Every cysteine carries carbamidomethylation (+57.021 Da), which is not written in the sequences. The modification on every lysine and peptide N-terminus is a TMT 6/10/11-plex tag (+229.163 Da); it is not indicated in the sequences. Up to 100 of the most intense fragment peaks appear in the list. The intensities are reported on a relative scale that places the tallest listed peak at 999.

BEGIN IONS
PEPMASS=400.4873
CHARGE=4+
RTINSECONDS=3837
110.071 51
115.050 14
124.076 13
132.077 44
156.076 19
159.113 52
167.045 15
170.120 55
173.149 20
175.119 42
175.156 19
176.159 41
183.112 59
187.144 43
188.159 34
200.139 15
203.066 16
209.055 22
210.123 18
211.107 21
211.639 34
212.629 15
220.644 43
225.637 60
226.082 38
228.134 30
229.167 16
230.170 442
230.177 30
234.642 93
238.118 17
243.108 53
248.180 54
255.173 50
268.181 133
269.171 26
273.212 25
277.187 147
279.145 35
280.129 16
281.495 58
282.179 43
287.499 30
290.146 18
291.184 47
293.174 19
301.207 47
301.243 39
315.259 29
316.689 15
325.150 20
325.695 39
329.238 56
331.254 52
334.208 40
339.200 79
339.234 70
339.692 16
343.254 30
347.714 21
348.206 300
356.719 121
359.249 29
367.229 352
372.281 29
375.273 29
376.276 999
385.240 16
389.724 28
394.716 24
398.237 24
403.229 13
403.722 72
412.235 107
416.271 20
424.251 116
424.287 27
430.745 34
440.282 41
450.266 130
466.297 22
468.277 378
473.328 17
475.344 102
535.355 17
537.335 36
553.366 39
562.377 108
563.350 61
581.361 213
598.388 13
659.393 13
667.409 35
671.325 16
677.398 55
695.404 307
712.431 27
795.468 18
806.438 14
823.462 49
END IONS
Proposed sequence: HTLNQVDSVK
Posterior probability: 99%
PTMs: only the fixed ones; Chemical formula: C64[13C]8H121N17[15N]2O21; Matched intensity: 64%; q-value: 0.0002; Neutral mass: 1597.920 Da; Order not shown by the fragments: none
Identified fragments: 110.071 -> immonium H | 200.139 -> internal LN-CO | 203.066 -> internal DS | 225.637 -> b2-H2O++ | 228.134 -> internal LN | 230.170 -> tag ion | 234.642 -> b2++ | 243.108 -> internal NQ | 282.179 -> b3-H2O++ | 291.184 -> b3++ | 339.234 -> a1 | 339.692 -> b4-NH3++ | 348.206 -> b4++ | 359.249 -> y1-NH3 | 367.229 -> b1 | 376.276 -> y1 | 403.229 -> b5-H2O++ | 403.722 -> b5-NH3++ | 412.235 -> b5++ | 440.282 -> a2 | 450.266 -> b2-H2O | 468.277 -> b2 | 475.344 -> y2 | 553.366 -> a3 | 562.377 -> y3 | 563.350 -> b3-H2O | 581.361 -> b3 | 659.393 -> y4-H2O | 667.409 -> a4 | 677.398 -> y4 | 695.404 -> b4 | 795.468 -> a5 | 806.438 -> b5-NH3 | 823.462 -> b5

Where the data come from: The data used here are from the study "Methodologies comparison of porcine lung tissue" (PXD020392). Taxon: Sus scrofa domesticus. Recorded for this sample: material: lung tissue; tmt mix: control and hydrogen sulfide inhalation lung samples; fraction: fraction 4. Protein cleavage by trypsin. For these measurements the instrument was Orbitrap Fusion Lumos and fragmentation was done by HCD.